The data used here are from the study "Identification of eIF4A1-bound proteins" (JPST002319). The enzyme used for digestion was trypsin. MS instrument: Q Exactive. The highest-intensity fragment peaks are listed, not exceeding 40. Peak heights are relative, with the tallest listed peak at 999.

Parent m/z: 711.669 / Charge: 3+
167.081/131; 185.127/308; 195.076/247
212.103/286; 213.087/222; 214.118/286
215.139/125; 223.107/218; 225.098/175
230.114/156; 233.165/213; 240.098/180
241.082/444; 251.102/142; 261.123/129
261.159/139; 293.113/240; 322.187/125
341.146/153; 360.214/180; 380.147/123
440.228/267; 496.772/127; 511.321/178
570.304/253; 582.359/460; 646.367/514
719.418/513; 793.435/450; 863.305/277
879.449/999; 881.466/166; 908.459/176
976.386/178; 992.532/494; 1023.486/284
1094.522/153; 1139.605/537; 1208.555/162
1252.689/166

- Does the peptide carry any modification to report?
  Yes. Mods: carbamidomethylation on C11 and a heavy SILAC label on R17.

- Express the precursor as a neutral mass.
  From (m/z − 1.00728) × 3 we get 2131.985 Da.

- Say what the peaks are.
  185.127: y1, 214.118: internal NV, 223.107: internal SY-CO, 230.114: a2, 233.165: internal IF-CO, 240.098: b2-H2O, 241.082: b2-NH3, 251.102: internal SY, 261.159: internal IF, 293.113: internal YE, 360.214: y6++, 380.147: internal SYE, 440.228: y7++, 496.772: y8++, 511.321: y4, 570.304: y9++, 582.359: y5, 719.418: y6, 863.305: b7-H2O, 879.449: y7, 976.386: b8-H2O, 992.532: y8, 1139.605: y9, 1252.689: y10

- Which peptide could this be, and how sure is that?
  QEEDSYEIFIC(+57.02)HANVIR(+10.01), probability 0.99